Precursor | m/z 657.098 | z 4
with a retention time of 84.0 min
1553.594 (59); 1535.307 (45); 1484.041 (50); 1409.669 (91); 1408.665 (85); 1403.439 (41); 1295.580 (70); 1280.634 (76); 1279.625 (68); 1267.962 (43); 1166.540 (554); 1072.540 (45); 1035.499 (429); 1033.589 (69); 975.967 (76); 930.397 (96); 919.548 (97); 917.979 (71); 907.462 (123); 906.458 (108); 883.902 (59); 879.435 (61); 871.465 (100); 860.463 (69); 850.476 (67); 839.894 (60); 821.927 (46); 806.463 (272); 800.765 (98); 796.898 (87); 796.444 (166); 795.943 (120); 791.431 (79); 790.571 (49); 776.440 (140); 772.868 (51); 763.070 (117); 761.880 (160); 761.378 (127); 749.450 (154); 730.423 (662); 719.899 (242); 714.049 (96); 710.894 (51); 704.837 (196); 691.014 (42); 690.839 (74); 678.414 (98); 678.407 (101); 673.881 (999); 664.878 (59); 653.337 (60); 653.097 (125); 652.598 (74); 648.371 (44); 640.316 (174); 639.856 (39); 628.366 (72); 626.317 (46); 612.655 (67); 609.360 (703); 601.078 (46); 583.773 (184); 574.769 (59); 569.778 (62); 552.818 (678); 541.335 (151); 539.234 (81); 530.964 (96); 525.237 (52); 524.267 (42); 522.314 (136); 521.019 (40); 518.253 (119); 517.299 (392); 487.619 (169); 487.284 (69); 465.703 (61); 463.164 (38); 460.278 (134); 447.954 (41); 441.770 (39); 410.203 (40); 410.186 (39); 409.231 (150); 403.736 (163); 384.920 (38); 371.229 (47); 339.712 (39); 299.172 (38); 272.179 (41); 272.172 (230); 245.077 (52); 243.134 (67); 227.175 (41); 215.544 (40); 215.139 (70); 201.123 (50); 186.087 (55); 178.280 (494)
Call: KLEGISYDEMLELANLGAGVLHPR (confidence 99%)
Modifications: none
Calculated mass: 2624.3632 Da
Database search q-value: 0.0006
From protein: Aspartokinase 2 (lysC, P08495)
Location: 191-214
Protein's organism: Bacillus subtilis
Interpreted peaks: 186.087 -> AN internal, 201.123 -> IS internal, 215.139 -> LE-CO internal, 243.134 -> LE internal, 245.077 -> DE internal, 272.172 -> y2, 299.172 -> LAN internal, 371.229 -> b3, 403.736 -> y8++, 409.231 -> y3, 460.278 -> y9++, 487.284 -> y14+++, 517.299 -> y10++, 518.253 -> b9++, 522.314 -> y4, 530.964 -> y15+++, 541.335 -> b5, 552.818 -> y11++, 574.769 -> b10-H2O++, 583.773 -> b10++, 609.360 -> y12++, 628.366 -> b6, 640.316 -> b11++, 652.598 -> precursor-H2O++++, 664.878 -> y13-H2O++, 673.881 -> y13++, 678.407 -> y6, 704.837 -> b12++, 730.423 -> y14++, 761.378 -> b13++, 761.880 -> b13++ M+1, 791.431 -> b7, 795.943 -> y15++, 796.444 -> y15++ M+1, 796.898 -> b14++, 806.463 -> y8, 860.463 -> y16++, 906.458 -> b8, 907.462 -> b8 M+1, 917.979 -> y17++, 919.548 -> y9, 1033.589 -> y10, 1035.499 -> b9, 1166.540 -> b10, 1279.625 -> b11, 1280.634 -> b11 M+1, 1408.665 -> b12, 1409.669 -> b12 M+1

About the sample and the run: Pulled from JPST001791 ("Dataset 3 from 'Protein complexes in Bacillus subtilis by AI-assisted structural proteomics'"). Taxonomy: Bacillus subtilis subsp. subtilis str. 168. Experimental condition: strain: 168; material: cells, soluble proteome; treatment: in-cell crosslinking with DSSO; extract: crosslinked peptides enriched by cation exchange and size exclusion chromatography. Cleaved with trypsin. MS instrument: Orbitrap Fusion Lumos.